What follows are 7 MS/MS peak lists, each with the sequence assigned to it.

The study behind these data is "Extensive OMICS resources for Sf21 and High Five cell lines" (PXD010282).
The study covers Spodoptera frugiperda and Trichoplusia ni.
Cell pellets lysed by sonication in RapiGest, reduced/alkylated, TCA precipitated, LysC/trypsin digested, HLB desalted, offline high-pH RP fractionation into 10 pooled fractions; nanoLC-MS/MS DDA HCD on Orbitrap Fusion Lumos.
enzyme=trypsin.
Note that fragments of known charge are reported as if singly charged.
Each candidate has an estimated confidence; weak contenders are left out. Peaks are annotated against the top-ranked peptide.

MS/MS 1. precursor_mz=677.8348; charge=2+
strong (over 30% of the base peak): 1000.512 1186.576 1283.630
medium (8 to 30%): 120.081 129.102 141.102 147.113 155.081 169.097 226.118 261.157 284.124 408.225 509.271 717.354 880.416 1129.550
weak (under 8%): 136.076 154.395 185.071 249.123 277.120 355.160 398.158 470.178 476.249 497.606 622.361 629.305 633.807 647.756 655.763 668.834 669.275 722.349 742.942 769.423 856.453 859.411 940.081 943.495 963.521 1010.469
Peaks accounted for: y1 (147.113), y2 (261.157), y3 (408.225), y4 (509.271), y5 (622.361), y6 (769.423), y7 (856.453), y8 (943.495), y9 (1000.512), y10 (1129.550), y11 (1186.576), y12 (1283.630), b2 (169.097), b3 (226.118), b4 (355.160), y1-H2O (129.102), y12-NH3^2 (633.807), a2 (141.102), p-H2O^2 (668.834), PG internal (155.081), TF internal (249.123), PGE internal (284.124), LTFN internal (476.249), imm F (120.081)
Interpretation: APGEGSSFLTFNK (0.99)
Calculated monoisotopic mass: 1353.6565 Da; Residues the ladder does not order: none

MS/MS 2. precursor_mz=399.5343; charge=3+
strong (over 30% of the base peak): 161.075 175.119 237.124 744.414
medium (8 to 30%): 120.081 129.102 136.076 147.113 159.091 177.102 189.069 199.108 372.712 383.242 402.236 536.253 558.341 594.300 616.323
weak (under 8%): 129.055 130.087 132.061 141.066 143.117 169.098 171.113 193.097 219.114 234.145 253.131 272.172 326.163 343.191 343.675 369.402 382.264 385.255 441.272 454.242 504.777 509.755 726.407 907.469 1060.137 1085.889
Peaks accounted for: y1 (147.113), y2 (234.145), y4 (402.236), y5 (558.341), y6 (744.414), y6^2 (372.712), y7 (907.469), y7^2 (454.242), b2 (189.069), y1-H2O (129.102), y1-NH3 (130.087), y6-H2O (726.407), a2 (161.075), PA internal (169.098), WR internal (343.191), imm Y (136.076), imm W (159.091)
Interpretation: GMTYWRPASK (0.99)
Calculated monoisotopic mass: 1195.5808 Da; Residues the ladder does not order: G1-M2, P7-A8

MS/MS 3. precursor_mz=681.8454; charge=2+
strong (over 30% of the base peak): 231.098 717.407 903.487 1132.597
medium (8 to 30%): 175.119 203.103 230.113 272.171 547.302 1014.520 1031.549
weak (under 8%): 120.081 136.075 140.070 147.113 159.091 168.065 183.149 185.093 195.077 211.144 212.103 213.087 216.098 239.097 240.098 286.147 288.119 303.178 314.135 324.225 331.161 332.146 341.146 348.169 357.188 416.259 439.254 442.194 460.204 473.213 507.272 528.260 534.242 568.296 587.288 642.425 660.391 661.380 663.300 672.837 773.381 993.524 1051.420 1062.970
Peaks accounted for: y1 (175.119), y2 (303.178), y3 (416.259), y4 (547.302), y5 (660.391), y6 (717.407), y7 (903.487), y8 (1031.549), y9 (1132.597), b2 (231.098), b3 (332.146), b4 (460.204), y8-NH3 (1014.520), b2-H2O (213.087), b3-H2O (314.135), b4-H2O (442.194), a2 (203.103), p-H2O^2 (672.837), TQ-H2O internal (212.103), TQ internal (230.113), TQWG internal (473.213), imm W (159.091)
Interpretation: TETQWGLMLQR (0.99)
Calculated monoisotopic mass: 1361.6762 Da; Residues the ladder does not order: T1-E2

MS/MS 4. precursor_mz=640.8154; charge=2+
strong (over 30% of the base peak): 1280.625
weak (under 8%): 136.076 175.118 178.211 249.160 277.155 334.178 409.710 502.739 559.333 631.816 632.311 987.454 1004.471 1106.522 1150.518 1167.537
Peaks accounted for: y1 (175.118), y4 (559.333), y7^2 (409.710), y9 (1004.471), y9^2 (502.739), y10 (1167.537), b2 (277.155), b3 (334.178), b10 (1106.522), y9-NH3 (987.454), y10-NH3 (1150.518), a2 (249.160), p-H2O^2 (631.816), p-NH3^2 (632.311), p (1280.625), imm Y (136.076)
Interpretation: IYGEGSDEVRR (0.99)
Calculated monoisotopic mass: 1279.6157 Da; Residues the ladder does not order: G5-D7, E8-R10

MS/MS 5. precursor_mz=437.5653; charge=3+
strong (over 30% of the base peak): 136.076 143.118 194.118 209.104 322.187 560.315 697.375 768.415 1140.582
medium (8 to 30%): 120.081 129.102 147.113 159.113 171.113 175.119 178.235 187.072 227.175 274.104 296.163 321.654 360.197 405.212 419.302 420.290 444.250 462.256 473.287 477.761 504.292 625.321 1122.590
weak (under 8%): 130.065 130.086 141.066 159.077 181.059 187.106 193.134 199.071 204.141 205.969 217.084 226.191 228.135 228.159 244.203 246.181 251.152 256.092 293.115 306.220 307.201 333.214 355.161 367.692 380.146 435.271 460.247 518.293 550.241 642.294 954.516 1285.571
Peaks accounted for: y1 (175.119), y4 (360.197), y5 (473.287), y6 (560.315), y7 (697.375), y8 (768.415), y10 (954.516), y10^2 (477.761), y12 (1140.582), b2 (171.113), b3 (228.135), a2 (143.118), GES-H2O internal (256.092), GES internal (274.104)
Interpretation: GLGESVAHSLAGGR (0.99)
Calculated monoisotopic mass: 1309.6739 Da; Residues the ladder does not order: G1-L2, S5-V6, A11-G13

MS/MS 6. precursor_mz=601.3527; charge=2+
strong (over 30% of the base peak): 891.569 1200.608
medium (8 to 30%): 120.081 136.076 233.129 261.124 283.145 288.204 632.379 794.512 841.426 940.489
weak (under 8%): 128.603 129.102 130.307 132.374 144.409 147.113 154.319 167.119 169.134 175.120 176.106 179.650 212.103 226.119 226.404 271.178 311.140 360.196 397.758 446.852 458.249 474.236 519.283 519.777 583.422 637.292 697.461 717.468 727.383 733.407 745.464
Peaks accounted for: y1 (147.113), y5 (583.422), y6 (697.461), y7 (794.512), y7^2 (397.758), y8 (891.569), b2 (311.140), y1-H2O (129.102), a2 (283.145), PN internal (212.103), YP-CO internal (233.129), YP internal (261.124), PPNPLL internal (632.379), imm F (120.081), imm Y (136.076)
Interpretation: FYPPNPLLLK (0.99)
Calculated monoisotopic mass: 1200.6907 Da; Residues the ladder does not order: F1-Y2, P6-L9

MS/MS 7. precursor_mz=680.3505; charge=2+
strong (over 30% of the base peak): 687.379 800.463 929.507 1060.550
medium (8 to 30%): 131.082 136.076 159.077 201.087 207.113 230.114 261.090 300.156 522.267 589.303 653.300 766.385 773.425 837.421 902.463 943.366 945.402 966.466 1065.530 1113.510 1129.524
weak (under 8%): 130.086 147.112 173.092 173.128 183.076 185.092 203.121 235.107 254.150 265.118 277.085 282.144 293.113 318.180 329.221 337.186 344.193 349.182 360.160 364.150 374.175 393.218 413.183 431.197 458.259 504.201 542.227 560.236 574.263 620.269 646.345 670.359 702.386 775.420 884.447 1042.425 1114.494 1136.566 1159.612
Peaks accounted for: y3 (349.182), y7 (687.379), y7^2 (344.193), y8 (800.463), y9 (929.507), y10 (1060.550), y11 (1159.612), b2 (201.087), b3 (300.156), b4 (431.197), b5 (560.236), y7-NH3 (670.359), y10-NH3^2 (522.267), b2-H2O (183.076), b3-H2O (282.144), b4-H2O (413.183), b5-H2O (542.227), a2 (173.092), ME internal (261.090), VME internal (360.160), MEL internal (374.175)
Interpretation: EAVMELPAGLSSR (0.99)
Calculated monoisotopic mass: 1358.6864 Da; Residues the ladder does not order: E1-A2, P7-L10, S11-R13